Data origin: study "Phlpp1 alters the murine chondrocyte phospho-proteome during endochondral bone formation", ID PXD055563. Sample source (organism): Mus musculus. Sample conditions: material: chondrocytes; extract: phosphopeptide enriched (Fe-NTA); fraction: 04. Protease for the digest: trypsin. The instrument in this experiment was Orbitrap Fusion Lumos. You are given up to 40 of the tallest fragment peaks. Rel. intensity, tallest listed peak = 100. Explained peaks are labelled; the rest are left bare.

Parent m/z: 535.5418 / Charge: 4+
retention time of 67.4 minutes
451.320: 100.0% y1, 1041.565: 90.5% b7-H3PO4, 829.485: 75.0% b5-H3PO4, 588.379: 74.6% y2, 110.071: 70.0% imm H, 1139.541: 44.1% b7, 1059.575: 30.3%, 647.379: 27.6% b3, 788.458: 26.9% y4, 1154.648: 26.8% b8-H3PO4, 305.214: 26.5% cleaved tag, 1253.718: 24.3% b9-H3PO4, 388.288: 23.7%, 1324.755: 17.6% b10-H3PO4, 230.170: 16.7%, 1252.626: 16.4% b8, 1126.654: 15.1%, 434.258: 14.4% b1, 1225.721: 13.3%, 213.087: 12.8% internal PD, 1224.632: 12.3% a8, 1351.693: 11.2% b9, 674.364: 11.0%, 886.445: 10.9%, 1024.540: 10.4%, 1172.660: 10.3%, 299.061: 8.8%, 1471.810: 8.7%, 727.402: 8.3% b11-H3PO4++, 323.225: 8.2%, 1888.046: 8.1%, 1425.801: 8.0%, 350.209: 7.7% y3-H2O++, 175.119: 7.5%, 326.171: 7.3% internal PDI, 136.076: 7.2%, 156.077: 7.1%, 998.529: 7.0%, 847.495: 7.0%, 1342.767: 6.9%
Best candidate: [TMTpro]-EGRLS[Phospho]PDIVAEHK[TMTpro] - 99%
PTMs: a TMTpro tag on the N-terminus, phosphorylation on S5 and a TMTpro tag on K13; Error: -0.1 ppm; Matched intensity: 75%; From protein: NAD(P)H dehydrogenase [quinone] 1 (Nqo1, Q64669); Position in protein: 78-90; Taxon: Mus musculus; Observed mass: 2138.138 Da